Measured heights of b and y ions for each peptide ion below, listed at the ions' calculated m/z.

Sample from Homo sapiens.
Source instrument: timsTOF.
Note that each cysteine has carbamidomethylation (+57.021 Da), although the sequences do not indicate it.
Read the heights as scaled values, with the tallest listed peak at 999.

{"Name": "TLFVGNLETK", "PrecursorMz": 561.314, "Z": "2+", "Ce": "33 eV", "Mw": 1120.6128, "peaks": [[362.207,384,"b3"],[377.203,347,"y3"],[490.287,300,"y4"],[604.330,268,"y5"],[632.340,300,"b6"],[661.352,999,"y6"],[760.420,946,"y7"],[874.467,368,"b8"],[907.488,710,"y8"]]}

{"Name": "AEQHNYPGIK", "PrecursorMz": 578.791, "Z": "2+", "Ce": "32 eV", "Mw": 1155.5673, "peaks": [[414.271,988,"y4"],[466.204,752,"b4"],[577.334,752,"y5"],[580.247,707,"b5"],[691.377,584,"y6"],[743.311,651,"b6"],[828.436,539,"y7"],[897.385,954,"b8"],[956.495,595,"y8"],[1010.469,999,"b9"]]}

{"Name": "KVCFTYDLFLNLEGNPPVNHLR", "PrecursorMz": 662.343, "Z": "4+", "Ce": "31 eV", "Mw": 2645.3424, "peaks": [[416.743,693,"y7^2+"],[587.784,999,"b9^2+"],[636.317,603,"b5"],[701.347,873,"b11^2+"],[735.426,495,"y6"],[799.381,531,"b6"],[832.479,756,"y7"],[914.408,639,"b7"],[1027.492,270,"b8"],[1174.560,243,"b9"]]}

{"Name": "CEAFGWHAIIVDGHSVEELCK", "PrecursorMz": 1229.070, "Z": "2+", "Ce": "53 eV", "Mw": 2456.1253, "peaks": [[361.118,560,"b3"],[420.228,826,"y3"],[678.313,999,"y5"],[777.381,591,"y6"],[864.413,438,"y7"],[959.383,469,"b8"]]}

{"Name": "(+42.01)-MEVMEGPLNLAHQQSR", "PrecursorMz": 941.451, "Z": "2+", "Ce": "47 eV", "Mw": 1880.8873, "peaks": [[303.101,159,"b2"],[390.210,463,"y3"],[402.169,449,"b3"],[518.268,999,"y4"],[533.210,760,"b4"],[655.327,413,"y5"],[719.274,384,"b6"],[726.364,304,"y6"],[816.327,427,"b7"],[839.448,514,"y7"],[1156.538,145,"b10"],[1163.628,405,"y10"],[1220.649,181,"y11"],[1349.692,210,"y12"]]}